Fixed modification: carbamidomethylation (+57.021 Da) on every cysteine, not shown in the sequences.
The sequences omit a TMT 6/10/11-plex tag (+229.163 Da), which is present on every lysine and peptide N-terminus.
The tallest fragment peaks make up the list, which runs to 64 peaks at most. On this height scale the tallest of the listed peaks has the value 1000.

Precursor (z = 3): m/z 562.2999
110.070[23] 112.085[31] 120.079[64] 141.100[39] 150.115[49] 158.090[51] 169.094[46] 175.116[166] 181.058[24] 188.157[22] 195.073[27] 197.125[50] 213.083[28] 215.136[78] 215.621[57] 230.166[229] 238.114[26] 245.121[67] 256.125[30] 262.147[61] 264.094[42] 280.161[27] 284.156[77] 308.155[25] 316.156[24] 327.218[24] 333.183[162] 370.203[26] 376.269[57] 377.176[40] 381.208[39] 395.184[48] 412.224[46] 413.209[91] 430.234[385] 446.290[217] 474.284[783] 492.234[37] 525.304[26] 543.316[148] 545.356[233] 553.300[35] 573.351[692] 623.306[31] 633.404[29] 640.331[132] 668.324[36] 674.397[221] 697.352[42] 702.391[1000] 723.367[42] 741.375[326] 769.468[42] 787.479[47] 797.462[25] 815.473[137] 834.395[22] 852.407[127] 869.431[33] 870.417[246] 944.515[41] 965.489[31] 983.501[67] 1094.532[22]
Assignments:
702.39,b4
474.28,b2
573.35,b3
430.23,y4
741.38,y7
870.42,y8
545.36,a3
230.17,intact tag
674.40,a4
446.29,a2
175.12,y1
333.18,y3
543.32,y5
815.47,b5
640.33,y6
852.41,y8-H2O
413.21,y4-NH3
245.12,y2-NH3
983.50,y9
120.08,immonium F
262.15,y2
215.62,y4²⁺
158.09,y1-NH3
787.48,a5
412.22,y4-H2O
169.09,internal PA
723.37,y7-H2O
944.52,b6
141.10,internal PA-CO
112.09,immonium R-NH3
965.49,y9-H2O
623.31,y6-NH3
256.13,internal PAS
525.30,y5-H2O
238.11,internal PAS-H2O
308.16,internal N(-nh3)LP
797.46,b5-H2O
316.16,y3-NH3
327.22,b1
1094.53,y10-H2O
Leading candidate: PFVELETN(-nh3)LPASR
Certainty: 0.75
Observed mass: 1683.878 Da

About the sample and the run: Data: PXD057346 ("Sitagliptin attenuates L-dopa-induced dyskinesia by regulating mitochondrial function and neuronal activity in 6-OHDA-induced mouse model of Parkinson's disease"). Organism of origin: Mus musculus. Proteins were digested with trypsin. Which instrument and fragmentation? Orbitrap Exploris 240 and HCD.